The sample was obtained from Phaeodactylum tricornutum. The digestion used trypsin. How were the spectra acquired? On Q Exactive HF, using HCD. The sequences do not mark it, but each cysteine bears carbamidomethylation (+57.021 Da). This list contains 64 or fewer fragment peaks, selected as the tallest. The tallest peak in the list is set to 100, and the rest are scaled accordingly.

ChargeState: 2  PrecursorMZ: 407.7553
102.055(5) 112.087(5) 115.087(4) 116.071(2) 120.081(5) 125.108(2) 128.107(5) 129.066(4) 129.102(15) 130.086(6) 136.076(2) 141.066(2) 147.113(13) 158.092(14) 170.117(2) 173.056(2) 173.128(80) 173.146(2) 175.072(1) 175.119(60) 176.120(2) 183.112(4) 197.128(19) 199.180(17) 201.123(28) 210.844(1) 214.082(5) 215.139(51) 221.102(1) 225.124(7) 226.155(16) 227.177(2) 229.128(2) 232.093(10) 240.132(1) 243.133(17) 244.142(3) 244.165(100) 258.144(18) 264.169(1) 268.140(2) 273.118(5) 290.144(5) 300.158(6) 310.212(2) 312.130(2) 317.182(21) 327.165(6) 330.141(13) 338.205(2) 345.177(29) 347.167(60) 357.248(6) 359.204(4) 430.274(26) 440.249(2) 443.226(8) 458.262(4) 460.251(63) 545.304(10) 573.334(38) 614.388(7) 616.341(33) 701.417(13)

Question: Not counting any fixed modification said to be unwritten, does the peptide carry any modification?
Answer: No, nothing to report.

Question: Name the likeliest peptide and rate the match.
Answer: ISSGLIPK 0.99

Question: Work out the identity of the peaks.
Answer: 147.113 -> y1 +K | 244.165 -> y2 +P | 357.248 -> y3 +I | 614.388 -> y6 +SGL | 701.417 -> y7 +S | 201.123 -> b2 +IS | 345.177 -> b4 +SG | 458.262 -> b5 +L | 129.102 -> y1-H2O | 130.086 -> y1-NH3 | 226.155 -> y2-H2O | 183.112 -> b2-H2O | 327.165 -> b4-H2O | 440.249 -> b5-H2O | 173.128 -> a2 | 317.182 -> a4 | 214.082 -> internal-SSG-H2O | 232.093 -> internal-SSG | 258.144 -> internal-SGL

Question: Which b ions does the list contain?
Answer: b2, b4 and b5.

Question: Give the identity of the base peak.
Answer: m/z 244.165 is y2: the last 2 residues (PK), charge 1+.

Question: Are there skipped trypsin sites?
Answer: Zero missed sites.